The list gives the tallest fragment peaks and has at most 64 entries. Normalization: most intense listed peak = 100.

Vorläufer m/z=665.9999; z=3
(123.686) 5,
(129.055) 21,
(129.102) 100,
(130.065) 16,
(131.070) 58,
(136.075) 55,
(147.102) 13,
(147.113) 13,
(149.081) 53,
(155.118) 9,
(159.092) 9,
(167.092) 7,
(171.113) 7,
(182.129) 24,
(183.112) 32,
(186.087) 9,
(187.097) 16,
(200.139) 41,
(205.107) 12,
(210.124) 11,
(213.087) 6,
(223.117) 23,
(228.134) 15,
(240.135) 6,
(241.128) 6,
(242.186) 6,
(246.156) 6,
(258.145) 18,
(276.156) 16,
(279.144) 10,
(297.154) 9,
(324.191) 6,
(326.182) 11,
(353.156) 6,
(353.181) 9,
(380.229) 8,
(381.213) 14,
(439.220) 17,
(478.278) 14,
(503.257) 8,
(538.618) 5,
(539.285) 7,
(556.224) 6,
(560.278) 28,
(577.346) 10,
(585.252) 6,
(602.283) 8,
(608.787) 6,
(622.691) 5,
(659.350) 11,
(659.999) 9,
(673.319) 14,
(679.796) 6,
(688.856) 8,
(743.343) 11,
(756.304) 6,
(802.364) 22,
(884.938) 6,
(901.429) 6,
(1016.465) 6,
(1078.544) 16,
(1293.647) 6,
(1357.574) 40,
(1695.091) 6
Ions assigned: y1 147.11, y2 276.16, y3 439.22, y4 602.28, y5 673.32, y6 802.36, y7 901.43, y8 1016.47, y11 1357.57, y12 2+ 743.34, y15 2+ 884.94, b2 228.13, y1-H2O 129.10, y2-H2O 258.15, y4-NH3 585.25, b2-H2O 210.12, b3-NH3 324.19, b4-H2O 380.23, b4-NH3 381.21, b10-NH3 1078.54, b10-H2O 2+ 539.29, b13-H2O 2+ 688.86, a2 200.14, parent-H2O 3+ 660.00, int. PDEDV 556.22, imm. Y 136.08
What it could be:
#1 QVLGLKPDEDVEAYYEK	firm, 99%
Molecular formula: C90H138N20O31
Theoretical neutral mass: 1994.9837 Da
Error: -2.9 ppm
Bonds covered: 11 of 16
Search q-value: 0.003
Stretches of unproven order: Q1-V2, L3-L5, P7-E9

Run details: The sample under study is from Marchantia polymorpha. Peptides were generated by digestion with trypsin. Acquisition: HCD on Orbitrap Exploris 480.